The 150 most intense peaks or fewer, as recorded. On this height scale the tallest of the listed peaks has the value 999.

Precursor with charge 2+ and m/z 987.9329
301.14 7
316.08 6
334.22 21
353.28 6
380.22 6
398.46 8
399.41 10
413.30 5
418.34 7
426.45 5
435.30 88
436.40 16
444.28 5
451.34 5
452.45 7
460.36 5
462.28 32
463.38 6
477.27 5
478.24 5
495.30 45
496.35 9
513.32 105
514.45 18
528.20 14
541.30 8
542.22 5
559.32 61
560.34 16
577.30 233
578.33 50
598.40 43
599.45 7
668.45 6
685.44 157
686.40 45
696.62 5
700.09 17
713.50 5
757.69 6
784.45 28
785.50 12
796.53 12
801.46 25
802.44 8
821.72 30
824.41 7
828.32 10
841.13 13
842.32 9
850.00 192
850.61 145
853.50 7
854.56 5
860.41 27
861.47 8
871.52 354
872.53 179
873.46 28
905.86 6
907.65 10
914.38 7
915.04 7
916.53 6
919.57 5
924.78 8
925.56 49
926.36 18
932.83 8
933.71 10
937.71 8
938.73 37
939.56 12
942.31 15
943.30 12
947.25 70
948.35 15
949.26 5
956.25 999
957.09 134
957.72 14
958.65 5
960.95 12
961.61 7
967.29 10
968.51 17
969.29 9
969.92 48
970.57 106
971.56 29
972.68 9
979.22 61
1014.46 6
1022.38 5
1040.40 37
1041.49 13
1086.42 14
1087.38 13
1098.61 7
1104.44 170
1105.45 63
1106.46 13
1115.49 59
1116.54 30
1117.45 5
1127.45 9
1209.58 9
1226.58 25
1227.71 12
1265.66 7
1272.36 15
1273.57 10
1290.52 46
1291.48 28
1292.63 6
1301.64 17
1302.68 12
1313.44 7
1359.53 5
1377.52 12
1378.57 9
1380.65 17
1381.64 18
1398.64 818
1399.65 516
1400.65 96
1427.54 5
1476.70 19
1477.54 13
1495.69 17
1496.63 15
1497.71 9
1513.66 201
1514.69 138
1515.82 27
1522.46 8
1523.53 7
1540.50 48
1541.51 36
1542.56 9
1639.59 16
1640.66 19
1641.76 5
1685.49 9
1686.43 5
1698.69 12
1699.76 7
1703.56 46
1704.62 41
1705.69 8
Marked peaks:
- 435.30: y3
- 598.40: y4
- 685.44: y5
- 784.45: y6
- 871.52: y7
- 1115.49: y9
- 1398.64: y11
- 1513.66: y12
- 850.00: y14^2
- 334.22: b3
- 462.28: b4
- 577.30: b5
- 860.41: b7
- 495.30: b8^2
- 1104.44: b9
- 1290.52: b11
- 1540.50: b13
- 1703.56: b14
- 559.32: b5-H2O
- 436.40: y3 iso1
- 463.38: b4 iso1
- 560.34: b5-H2O iso1
- 578.33: b5 iso1
- 599.45: y4 iso1
- 686.40: y5 iso1
- 785.50: y6 iso1
- 861.47: b7 iso1
- 872.53: y7 iso1
- 1105.45: b9 iso1
- 1116.54: y9 iso1
- 1291.48: b11 iso1
- 1399.65: y11 iso1
- 1514.69: y12 iso1
- 1541.51: b13 iso1
- 1704.62: b14 iso1
Possible peptides:
1. M[Oxidation]EGKDPWEDSVSYYPR, 99%
PTMs: oxidation on M1; Bond coverage: 12 of 15; Protein: Cytochrome c oxidase subunit 5B, mitochondrial (CGI_10019936, K1PZT2); Organism: Magallana gigas; Neutral mass: 1973.851 Da

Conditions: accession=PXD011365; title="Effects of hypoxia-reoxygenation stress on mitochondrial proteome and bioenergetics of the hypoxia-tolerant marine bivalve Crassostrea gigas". Organism of origin: Magallana gigas. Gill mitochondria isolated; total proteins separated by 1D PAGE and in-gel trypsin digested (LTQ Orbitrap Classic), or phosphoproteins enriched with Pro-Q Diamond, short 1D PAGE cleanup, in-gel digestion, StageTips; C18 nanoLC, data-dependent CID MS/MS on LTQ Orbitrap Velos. Recorded for this sample: material: gill mitochondria. Proteins were subjected to digestion with trypsin. Frag. method: CID. The fragment scans are low resolution (about ±0.5 m/z).